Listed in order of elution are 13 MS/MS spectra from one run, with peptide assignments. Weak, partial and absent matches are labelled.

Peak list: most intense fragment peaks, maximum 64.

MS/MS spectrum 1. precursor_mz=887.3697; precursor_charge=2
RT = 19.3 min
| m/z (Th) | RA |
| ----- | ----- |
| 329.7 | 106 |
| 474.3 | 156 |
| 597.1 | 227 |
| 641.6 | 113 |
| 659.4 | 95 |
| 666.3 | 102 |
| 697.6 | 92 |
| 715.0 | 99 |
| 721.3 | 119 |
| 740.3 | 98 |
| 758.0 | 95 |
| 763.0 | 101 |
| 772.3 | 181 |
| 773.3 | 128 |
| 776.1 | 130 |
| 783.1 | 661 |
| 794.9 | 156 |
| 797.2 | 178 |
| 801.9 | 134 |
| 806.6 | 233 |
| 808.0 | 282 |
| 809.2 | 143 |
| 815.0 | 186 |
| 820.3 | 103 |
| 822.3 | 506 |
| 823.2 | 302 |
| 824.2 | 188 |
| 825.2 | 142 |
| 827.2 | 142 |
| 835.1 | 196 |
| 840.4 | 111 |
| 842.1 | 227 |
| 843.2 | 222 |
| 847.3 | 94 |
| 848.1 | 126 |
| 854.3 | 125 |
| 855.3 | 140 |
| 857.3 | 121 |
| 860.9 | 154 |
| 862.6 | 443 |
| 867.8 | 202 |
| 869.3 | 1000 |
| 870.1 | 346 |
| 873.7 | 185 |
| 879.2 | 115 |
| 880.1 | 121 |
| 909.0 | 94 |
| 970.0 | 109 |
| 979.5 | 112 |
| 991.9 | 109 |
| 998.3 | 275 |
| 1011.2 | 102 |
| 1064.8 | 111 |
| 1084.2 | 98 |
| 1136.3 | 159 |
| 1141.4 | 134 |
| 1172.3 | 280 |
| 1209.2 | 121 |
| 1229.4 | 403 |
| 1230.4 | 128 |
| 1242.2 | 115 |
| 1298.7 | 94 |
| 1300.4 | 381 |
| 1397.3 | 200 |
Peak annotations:
783.1 → y7
1229.4 → y13
1300.4 → y14
1172.3 → y12
998.3 → y10
597.1 → y5
1397.3 → b17
776.1 → b10
1230.4 → y13 isotope
854.3 → y8
Putative peptide: GSSGGQAGSSGSAGQ[+0.9840]YGSDR
Confidence: 0.95
Could also be: none found
PTMs: deamidation on Q15 | Formula: C67H104N24O33 | Monoisotopic mass: 1772.7198 Da | Precursor error: +2.9 ppm

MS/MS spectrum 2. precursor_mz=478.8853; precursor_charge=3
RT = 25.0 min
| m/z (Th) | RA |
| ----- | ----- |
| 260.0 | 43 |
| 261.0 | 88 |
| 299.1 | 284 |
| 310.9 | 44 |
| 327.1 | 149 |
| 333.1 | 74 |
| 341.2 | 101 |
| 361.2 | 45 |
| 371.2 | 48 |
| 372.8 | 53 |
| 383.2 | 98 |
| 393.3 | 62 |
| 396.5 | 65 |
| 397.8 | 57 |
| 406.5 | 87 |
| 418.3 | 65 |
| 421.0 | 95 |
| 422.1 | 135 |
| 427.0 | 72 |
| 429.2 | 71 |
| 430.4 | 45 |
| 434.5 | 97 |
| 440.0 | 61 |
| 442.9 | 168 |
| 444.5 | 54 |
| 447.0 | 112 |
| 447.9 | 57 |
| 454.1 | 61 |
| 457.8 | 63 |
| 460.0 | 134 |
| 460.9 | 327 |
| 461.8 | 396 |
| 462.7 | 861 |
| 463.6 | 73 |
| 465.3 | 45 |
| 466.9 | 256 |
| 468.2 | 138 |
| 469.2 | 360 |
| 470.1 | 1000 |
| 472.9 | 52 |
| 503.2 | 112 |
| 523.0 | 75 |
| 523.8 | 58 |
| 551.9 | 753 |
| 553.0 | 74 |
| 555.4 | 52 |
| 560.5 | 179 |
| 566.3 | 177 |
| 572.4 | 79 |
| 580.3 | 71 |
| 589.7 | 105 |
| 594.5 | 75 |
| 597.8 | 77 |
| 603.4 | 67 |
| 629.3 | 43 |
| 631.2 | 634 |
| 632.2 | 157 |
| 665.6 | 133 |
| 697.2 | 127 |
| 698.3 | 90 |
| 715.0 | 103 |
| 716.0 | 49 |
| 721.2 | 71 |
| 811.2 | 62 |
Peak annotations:
551.9 → y11++
631.2 → y6
466.9 → y9++ or b10++
503.2 → y4 or b5
333.1 → b3
Putative peptide: DGC[+57.0215]GLETAAGN[+0.9840]GRR
Confidence: 0.35
Could also be: something unlisted [0.65]

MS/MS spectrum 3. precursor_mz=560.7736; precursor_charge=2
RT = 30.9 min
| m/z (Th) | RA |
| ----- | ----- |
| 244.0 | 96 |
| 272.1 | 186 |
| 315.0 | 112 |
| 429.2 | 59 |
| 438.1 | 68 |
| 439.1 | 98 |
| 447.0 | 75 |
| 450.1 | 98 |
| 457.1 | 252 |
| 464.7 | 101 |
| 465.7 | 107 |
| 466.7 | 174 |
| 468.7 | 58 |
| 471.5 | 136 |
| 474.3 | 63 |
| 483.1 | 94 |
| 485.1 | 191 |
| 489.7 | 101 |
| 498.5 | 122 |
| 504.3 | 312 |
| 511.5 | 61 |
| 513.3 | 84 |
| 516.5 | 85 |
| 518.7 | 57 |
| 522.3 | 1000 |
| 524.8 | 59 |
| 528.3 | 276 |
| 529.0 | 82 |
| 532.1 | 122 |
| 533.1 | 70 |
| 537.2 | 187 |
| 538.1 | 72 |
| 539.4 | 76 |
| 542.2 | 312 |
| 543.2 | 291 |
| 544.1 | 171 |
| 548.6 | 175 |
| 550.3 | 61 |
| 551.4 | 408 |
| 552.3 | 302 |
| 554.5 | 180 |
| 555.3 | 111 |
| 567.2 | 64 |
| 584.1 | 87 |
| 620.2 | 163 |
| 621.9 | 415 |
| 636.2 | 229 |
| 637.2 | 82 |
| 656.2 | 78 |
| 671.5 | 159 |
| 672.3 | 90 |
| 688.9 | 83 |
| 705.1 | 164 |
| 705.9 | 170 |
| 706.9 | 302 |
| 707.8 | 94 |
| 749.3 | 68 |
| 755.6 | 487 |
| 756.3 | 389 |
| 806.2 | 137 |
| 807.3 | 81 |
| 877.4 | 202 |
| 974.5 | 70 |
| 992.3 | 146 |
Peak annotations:
551.4 → prec-H2O++
756.3 → b8-H2O
636.2 → y6
877.4 → y9
485.1 → b5
537.2 → y5
806.2 → y8
315.0 → b3
450.1 → y4
244.0 → b2
584.1 → b6
637.2 → y6 isotope
807.3 → y8 isotope
538.1 → y5 isotope
749.3 → y7
567.2 → b6-NH3
Putative peptide: NEAGIVSCTAR
Confidence: 0.99
Could also be: none found
PTMs: none | Formula: C44H77N15O17S | Monoisotopic mass: 1119.5343 Da | Precursor error: -1.4 ppm

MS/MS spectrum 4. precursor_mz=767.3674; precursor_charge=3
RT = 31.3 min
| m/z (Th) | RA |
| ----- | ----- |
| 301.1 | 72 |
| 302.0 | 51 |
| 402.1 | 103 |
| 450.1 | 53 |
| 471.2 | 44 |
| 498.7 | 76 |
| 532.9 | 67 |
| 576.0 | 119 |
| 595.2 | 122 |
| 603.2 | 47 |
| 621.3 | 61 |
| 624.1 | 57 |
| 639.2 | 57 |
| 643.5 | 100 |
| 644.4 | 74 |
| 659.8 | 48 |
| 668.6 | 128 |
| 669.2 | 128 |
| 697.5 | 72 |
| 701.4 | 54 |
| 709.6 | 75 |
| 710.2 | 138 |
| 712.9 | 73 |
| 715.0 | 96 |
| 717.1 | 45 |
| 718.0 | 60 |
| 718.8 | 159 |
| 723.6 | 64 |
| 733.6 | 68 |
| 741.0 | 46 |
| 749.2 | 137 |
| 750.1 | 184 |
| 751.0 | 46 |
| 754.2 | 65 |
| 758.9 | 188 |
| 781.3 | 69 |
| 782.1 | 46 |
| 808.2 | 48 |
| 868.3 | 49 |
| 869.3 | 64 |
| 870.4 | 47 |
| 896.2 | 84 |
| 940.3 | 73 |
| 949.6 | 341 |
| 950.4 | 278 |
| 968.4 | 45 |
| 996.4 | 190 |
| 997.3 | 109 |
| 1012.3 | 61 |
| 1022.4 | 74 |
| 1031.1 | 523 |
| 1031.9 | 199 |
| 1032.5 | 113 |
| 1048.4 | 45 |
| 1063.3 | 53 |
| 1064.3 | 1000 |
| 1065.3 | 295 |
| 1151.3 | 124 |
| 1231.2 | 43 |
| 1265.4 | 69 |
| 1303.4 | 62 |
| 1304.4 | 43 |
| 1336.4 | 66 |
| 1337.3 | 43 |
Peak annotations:
1031.1 → y17++
949.6 → y16++
996.4 → y8
997.3 → y8 isotope
402.1 → b3
643.5 → b11-H2O++ or y5
1303.4 → b11
1012.3 → b9
450.1 → y7++
808.2 → b7-H2O
1304.4 → b11 isotope
Putative peptide: THYPAQQGEYQPQQPVYHK selected as M+1
Confidence: 0.30
Could also be: something unlisted [0.70]

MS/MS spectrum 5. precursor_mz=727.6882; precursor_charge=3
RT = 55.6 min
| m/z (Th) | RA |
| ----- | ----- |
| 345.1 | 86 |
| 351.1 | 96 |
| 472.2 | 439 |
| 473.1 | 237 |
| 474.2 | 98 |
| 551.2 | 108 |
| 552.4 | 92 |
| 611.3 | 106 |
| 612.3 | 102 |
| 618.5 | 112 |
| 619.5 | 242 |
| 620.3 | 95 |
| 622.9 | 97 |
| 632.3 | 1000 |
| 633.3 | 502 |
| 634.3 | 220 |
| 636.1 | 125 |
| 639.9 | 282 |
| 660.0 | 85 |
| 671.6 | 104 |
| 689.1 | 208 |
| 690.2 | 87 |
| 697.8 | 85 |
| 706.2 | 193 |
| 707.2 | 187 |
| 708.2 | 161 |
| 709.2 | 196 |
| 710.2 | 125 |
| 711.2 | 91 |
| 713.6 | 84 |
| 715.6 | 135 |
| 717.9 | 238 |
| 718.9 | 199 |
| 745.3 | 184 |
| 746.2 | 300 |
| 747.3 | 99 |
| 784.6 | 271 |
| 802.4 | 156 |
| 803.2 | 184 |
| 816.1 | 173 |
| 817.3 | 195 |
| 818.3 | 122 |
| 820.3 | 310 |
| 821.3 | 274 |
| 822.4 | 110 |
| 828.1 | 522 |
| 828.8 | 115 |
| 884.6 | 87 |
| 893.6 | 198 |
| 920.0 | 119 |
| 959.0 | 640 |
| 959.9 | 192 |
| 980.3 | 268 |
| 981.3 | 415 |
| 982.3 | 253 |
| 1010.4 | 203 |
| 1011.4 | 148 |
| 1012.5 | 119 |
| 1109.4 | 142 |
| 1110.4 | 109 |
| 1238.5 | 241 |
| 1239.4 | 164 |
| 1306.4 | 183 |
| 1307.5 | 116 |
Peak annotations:
959.0 → y17++
828.1 → y15++
639.9 → y17+++
784.6 → y14++
893.6 → y16++
611.3 → y5
Putative peptide: TYMMSN[+0.9840]GYKPAPLDLSHVR
Confidence: 0.50
Could also be: something unlisted [0.50]

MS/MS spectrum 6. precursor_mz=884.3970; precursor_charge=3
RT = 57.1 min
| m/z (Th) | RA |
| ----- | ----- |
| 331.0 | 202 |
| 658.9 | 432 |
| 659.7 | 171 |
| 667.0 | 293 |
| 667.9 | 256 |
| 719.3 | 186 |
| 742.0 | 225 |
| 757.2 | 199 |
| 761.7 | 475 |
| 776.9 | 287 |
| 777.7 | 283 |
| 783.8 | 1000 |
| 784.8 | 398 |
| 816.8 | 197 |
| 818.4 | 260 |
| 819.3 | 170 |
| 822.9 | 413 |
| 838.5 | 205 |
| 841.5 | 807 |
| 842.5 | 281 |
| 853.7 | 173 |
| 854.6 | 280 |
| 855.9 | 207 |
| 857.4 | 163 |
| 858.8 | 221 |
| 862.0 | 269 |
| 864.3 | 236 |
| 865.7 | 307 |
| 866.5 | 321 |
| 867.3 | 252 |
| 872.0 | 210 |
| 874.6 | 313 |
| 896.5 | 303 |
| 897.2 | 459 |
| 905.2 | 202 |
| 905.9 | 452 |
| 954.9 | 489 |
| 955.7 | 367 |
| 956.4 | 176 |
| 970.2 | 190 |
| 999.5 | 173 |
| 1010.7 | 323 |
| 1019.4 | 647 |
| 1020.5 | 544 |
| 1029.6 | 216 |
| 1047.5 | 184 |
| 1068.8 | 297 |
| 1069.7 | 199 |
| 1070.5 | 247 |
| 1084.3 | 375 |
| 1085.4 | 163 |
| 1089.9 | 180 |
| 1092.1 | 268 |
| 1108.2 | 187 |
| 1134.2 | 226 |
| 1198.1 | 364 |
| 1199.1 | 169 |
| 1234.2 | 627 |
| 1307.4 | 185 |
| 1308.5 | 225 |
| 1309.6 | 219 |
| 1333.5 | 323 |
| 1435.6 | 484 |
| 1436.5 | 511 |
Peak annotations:
783.8 → y14++
841.5 → b8 or y15++
1019.4 → y18++
954.9 → y17++
822.9 → y22+++
1084.3 → b10
1198.1 → y21++
1068.8 → y19++ or y9
1085.4 → b10 isotope
Putative peptide: ALAEEVEVQDGPNDDGEMFM[+15.9949]RPGK selected as M+1
Confidence: 0.70
Could also be: something unlisted [0.30]

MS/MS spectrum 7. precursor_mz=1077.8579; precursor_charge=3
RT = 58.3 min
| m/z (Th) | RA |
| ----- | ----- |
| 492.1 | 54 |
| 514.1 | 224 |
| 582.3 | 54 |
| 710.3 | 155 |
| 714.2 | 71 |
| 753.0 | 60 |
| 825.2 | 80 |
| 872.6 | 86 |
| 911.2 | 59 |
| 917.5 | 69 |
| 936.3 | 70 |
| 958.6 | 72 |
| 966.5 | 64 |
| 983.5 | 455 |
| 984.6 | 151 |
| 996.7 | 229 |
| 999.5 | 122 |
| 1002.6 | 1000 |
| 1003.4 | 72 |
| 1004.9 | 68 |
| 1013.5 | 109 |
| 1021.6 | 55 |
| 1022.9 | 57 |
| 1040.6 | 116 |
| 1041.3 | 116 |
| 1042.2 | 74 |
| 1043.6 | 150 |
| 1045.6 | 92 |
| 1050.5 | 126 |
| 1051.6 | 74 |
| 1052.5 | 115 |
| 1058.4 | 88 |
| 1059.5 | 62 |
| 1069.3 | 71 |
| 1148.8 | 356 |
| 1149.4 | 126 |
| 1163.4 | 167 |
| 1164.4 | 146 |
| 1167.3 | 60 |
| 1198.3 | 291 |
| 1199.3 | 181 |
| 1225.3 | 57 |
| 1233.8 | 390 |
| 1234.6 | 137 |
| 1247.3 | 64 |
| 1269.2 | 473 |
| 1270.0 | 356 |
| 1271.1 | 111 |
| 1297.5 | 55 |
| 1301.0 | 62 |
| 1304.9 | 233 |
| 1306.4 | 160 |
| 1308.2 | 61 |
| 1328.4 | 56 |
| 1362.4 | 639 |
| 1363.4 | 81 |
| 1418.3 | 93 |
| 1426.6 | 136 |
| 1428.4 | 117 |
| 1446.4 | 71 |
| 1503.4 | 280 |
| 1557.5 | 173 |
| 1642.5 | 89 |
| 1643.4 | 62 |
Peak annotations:
1269.2 → y23++
983.5 → y27+++
1233.8 → y22++
1148.8 → y20++
1198.3 → y21++
1304.9 → y24++
1163.4 → y10
1164.4 → y10 isotope
1058.4 → y9-H2O
714.2 → y6
917.5 → b10-H2O
966.5 → y17-H2O++
Putative peptide: LLGPQNAAAVFQAQNSDVQDSPQHNPEQAR selected as M+1
Confidence: 0.70
Could also be: LLGPQN[+0.9840]AAAVFQAQNSDVQDSPQHNPEQAR [0.05]; something unlisted [0.25]
Deamidation and a 13C precursor both add about 1 Da.

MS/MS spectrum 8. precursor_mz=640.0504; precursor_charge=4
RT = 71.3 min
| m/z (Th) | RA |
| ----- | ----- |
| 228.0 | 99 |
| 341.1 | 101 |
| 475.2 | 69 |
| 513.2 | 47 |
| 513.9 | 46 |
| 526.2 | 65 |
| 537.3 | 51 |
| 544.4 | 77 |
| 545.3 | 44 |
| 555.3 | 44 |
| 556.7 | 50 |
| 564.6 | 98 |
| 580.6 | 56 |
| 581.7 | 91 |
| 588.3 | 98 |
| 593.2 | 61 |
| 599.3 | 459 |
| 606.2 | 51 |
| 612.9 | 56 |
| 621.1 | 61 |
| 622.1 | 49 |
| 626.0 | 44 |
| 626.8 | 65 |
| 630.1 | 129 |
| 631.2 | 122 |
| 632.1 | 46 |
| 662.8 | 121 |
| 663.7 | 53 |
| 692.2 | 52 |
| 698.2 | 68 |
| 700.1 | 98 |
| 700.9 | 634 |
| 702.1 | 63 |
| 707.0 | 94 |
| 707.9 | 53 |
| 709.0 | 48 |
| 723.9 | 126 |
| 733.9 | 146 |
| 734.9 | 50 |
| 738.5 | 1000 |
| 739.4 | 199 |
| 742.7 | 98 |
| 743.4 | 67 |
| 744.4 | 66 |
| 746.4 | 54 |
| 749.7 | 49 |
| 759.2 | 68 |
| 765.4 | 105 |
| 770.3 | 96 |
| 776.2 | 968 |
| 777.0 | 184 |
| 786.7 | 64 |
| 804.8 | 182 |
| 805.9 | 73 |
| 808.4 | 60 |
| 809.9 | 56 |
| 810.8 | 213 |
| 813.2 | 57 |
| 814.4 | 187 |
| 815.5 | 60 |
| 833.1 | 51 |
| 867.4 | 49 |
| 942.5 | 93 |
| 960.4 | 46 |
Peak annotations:
733.9 → b13-H2O++ or y19-H2O+++
630.1 → y11++
723.9 → b19+++
341.1 → b3
742.7 → b13++
942.5 → y8
526.2 → y4
808.4 → b14++
Putative peptide: KPDRDDWESGLNAMECALHLEK
Confidence: 0.98
Could also be: none found
PTMs: none | Formula: C108H169N31O37S2 | Monoisotopic mass: 2556.1737 Da | Precursor error: -0.5 ppm

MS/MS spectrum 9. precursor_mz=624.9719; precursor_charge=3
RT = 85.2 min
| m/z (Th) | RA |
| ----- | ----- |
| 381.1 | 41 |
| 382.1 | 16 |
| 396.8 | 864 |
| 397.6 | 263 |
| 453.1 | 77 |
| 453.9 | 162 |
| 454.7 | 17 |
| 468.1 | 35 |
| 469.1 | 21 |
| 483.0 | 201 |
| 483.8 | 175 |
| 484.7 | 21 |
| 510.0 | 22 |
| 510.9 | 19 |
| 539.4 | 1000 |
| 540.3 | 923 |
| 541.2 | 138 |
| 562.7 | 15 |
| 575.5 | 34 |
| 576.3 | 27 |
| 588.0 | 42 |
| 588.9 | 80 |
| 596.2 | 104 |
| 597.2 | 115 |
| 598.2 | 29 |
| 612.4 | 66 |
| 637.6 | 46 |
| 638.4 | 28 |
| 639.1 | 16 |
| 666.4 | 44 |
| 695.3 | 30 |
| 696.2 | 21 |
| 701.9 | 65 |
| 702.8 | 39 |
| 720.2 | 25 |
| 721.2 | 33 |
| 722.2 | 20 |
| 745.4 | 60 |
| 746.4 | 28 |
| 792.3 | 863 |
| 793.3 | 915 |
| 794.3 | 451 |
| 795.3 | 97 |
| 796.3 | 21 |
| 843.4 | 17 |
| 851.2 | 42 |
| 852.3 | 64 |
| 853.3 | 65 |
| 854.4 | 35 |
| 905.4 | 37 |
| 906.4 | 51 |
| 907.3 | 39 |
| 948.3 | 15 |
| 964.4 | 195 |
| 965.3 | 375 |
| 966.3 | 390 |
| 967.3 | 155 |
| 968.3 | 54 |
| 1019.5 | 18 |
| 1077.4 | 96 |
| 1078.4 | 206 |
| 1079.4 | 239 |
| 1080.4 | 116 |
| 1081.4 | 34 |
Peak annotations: no ion series assigned
Putative peptide: unassigned

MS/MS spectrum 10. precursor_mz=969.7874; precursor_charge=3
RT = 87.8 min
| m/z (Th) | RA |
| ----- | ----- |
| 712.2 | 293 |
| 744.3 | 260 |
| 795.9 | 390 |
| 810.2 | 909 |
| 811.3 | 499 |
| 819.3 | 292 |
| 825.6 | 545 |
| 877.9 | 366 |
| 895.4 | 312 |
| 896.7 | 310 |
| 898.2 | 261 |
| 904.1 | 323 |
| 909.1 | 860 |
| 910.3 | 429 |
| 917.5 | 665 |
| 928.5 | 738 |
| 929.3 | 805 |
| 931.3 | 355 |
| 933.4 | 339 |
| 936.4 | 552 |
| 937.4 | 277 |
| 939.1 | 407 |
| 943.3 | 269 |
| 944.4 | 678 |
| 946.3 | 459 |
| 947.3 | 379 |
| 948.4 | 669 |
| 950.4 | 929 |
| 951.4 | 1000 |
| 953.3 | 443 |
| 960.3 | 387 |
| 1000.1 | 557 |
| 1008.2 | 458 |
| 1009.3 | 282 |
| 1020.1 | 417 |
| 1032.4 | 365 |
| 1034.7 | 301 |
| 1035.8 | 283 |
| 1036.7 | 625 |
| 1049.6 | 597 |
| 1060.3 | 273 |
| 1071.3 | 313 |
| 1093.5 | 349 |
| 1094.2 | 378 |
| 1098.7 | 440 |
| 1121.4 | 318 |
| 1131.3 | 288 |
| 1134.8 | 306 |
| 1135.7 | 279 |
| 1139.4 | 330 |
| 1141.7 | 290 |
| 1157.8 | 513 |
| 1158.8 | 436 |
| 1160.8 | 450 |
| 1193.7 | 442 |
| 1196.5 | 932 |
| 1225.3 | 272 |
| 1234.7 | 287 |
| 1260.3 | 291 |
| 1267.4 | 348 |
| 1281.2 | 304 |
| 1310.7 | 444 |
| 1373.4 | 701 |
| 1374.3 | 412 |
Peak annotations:
950.4 → b16++
810.2 → y6
909.1 → y7
1049.6 → b18++ or y17++
1000.1 → b17++
811.3 → y6 isotope
1008.2 → y8
712.2 → b6
1131.3 → b19++
1009.3 → y8 isotope
744.3 → y12++
Putative peptide: QLIIEDPYYGNDSDFEVVYQQCLR
Confidence: 0.85
Could also be: something unlisted [0.15]
PTMs: none | Formula: C130H191N31O43S | Monoisotopic mass: 2906.3433 Da | Precursor error: -1.0 ppm

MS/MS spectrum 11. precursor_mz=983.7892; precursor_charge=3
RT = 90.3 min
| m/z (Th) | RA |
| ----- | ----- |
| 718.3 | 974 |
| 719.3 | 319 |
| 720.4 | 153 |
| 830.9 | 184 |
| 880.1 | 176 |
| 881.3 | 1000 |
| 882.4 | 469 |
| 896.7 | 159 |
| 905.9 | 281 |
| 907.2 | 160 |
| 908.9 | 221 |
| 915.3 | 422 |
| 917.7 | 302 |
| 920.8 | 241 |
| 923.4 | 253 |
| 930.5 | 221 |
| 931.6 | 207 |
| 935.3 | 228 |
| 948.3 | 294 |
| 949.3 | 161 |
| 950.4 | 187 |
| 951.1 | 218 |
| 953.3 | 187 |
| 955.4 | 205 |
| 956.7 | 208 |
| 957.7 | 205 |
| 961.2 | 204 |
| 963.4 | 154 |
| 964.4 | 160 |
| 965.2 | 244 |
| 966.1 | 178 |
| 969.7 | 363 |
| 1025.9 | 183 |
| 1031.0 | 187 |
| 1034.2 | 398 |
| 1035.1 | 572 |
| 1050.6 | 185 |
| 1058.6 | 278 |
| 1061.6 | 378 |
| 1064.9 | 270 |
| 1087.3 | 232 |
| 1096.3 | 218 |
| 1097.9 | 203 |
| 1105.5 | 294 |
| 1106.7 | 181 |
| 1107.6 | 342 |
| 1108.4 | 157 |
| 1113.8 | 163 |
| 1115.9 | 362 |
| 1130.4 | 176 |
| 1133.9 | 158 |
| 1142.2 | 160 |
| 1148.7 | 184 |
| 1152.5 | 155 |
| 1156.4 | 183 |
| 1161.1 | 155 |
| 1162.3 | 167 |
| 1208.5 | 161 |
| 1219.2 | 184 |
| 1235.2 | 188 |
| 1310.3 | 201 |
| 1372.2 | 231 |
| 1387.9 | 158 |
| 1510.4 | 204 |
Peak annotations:
1034.2 → b19++
1115.9 → b20++
1105.5 → y20++
1156.4 → y10
1162.3 → y21++
Putative peptide: SAILEILSSTVEDSGQYNC[+57.0215]YIEN[+0.9840]ASGK
Confidence: 0.35
Could also be: SAILEILSSTVEDSGQYN[+0.9840]C[+57.0215]YIENASGK [0.05]; something unlisted [0.60]
The site of the modification is ambiguous.

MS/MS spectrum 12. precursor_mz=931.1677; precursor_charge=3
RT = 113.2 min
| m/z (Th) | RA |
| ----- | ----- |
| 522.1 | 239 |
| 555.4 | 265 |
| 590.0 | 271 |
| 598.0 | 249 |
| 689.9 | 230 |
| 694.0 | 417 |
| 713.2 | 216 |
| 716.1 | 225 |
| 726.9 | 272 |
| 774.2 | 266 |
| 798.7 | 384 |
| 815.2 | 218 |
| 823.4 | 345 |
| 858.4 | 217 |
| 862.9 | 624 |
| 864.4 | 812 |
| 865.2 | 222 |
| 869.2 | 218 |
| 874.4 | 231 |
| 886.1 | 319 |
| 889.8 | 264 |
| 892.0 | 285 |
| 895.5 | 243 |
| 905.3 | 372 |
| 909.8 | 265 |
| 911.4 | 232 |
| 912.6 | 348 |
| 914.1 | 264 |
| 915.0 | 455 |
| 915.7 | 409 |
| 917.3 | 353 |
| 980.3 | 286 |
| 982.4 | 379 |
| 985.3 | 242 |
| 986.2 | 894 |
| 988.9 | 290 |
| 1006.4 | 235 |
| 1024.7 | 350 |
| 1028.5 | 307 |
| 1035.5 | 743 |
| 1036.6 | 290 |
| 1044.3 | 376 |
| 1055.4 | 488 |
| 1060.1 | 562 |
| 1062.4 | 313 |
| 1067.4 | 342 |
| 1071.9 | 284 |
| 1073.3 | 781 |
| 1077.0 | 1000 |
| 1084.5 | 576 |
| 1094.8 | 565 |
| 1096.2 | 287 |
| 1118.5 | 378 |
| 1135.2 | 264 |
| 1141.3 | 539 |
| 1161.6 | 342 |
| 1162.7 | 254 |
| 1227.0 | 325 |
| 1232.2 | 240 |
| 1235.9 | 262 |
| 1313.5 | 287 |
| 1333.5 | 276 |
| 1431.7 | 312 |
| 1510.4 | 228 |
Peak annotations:
864.4 → y7
1084.5 → b20++
798.7 → b15-H2O++
1135.2 → b21++
522.1 → y4
869.2 → y15++
Putative peptide: AQIQTVIDANMFPALISILQTAEFR selected as M+1
Confidence: 0.30
Could also be: something unlisted [0.70]

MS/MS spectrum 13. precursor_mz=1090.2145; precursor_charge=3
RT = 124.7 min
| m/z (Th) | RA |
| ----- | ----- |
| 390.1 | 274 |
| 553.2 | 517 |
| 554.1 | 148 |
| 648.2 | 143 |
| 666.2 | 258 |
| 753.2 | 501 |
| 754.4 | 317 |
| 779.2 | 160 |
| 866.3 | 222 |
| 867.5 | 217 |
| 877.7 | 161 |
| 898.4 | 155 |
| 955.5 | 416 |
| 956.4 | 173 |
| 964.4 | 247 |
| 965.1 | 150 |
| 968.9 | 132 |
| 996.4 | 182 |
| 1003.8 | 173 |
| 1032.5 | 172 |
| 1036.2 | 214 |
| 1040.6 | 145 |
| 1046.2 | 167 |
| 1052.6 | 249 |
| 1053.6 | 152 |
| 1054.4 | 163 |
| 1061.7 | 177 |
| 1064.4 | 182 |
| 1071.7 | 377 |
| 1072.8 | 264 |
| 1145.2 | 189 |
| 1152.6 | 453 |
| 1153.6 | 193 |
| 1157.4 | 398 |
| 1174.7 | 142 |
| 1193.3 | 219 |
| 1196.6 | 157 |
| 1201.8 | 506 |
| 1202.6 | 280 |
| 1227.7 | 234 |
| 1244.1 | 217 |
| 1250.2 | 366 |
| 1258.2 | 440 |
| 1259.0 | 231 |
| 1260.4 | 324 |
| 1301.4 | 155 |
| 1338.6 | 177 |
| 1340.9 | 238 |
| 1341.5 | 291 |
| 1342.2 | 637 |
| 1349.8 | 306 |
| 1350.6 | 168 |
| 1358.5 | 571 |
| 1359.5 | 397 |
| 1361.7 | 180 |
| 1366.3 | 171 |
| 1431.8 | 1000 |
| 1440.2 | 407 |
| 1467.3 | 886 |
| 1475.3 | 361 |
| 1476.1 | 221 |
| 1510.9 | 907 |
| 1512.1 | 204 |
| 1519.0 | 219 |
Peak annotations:
1358.5 → b11
553.2 → y5
1201.8 → b21++
753.2 → y7
1258.2 → b22++
955.5 → y18++
1440.2 → b25++
1359.5 → b11 isotope
1475.3 → b26++
754.4 → y7 isotope
1341.5 → b11-NH3
390.1 → y4
666.2 → y6
1052.6 → b18++
866.3 → y8
1519.0 → b27++
1301.4 → b23++
554.1 → y5 isotope
648.2 → y6-H2O
Putative peptide: M[+15.9949]TQIMFETFNVPAMYVAIQAVLSLYASGR selected as M+1
Confidence: 0.75
Could also be: M[+15.9949]TQ[+0.9840]IMFETFNVPAMYVAIQAVLSLYASGR [0.05]; MTQ[+0.9840]IM[+15.9949]FETFNVPAMYVAIQAVLSLYASGR [0.05]; something unlisted [0.15]

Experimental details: The protease used was trypsin. The method of fragmentation was CID. The fragment scans are low resolution (about ±0.5 m/z).